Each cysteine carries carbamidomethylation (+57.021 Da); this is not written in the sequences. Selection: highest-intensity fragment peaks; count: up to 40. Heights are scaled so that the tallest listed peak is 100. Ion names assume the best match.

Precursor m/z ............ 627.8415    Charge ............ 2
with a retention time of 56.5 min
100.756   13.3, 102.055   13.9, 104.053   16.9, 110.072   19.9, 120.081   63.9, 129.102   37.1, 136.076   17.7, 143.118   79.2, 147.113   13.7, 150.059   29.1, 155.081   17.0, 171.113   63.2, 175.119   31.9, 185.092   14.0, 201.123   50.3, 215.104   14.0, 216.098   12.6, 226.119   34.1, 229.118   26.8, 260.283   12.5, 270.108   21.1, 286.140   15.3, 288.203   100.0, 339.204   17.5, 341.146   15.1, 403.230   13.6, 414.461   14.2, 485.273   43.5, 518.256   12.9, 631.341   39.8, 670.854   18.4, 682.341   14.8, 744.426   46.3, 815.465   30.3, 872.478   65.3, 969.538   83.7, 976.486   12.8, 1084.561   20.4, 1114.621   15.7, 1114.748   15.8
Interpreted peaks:
ion	m/z
a2	143.12
internal-PG	155.08
b2	171.11
y1	175.12
internal-ID-CO	201.12
internal-VD	215.10
internal-PGA	226.12
internal-ID	229.12
internal-DPG	270.11
b3	286.14
y2	288.20
internal-PGAL	339.20
internal-DPGA	341.15
y3	403.23
y9^2	485.27
y4	518.26
y5	631.34
y6	744.43
y7	815.47
y8	872.48
y9	969.54
y10	1084.56
Shortlist:
  AVDPGALIDDIR [90%]
Mods: none; Elemental formula: C54H91N15O19; Monoisotopic mass: 1253.6616 Da; Precursor mass error: +5.5 ppm; Share of listed intensity explained: 70%; Cleavages seen: 10 of 11; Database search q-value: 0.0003; From protein: Cyclic pyranopterin monophosphate synthase 2 (moaC2, P9WJR7); Residues: 141-152; Protein's organism: Mycobacterium tuberculosis

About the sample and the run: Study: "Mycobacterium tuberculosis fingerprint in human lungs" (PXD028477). Organisms in this study: Homo sapiens and Mycobacterium tuberculosis H37Rv. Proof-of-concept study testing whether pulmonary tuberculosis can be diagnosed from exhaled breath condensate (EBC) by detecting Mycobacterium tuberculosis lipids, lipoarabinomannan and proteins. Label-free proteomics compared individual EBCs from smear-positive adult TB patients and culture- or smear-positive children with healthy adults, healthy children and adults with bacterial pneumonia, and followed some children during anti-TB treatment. Recorded for this sample: material: exhaled breath condensate; extract: total protein, trypsin digest. The proteins had been digested by trypsin. Note that the instrument was Q Exactive HF-X.